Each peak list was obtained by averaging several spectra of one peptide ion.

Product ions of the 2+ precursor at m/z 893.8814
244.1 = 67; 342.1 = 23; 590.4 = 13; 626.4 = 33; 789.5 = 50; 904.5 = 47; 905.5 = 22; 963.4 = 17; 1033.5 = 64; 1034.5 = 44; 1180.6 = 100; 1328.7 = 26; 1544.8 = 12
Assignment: DQDTFFEDYAEAHAK, fairly high, 90%
Mods: none | Theoretical neutral mass: 1785.7482 Da | Matched intensity: 89% | Bonds covered: 6 of 14 | Residues the ladder does not order: D1-Q2, D3-F5, A10-K15
Explained peaks:
m/z 1180.6: y(10)
m/z 244.1: b(2)
m/z 1033.5: y(9)
m/z 789.5: y(7)
m/z 904.5: y(8)
m/z 1034.5: y(9) iso1
m/z 626.4: y(6)
m/z 342.1: b(3)-NH3
m/z 905.5: y(8) iso1
m/z 590.4: b(5)-NH3

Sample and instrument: Sample origin: Zea mays. Fragmented using HCD. MS2 resolution: low (0.5 m/z tolerance).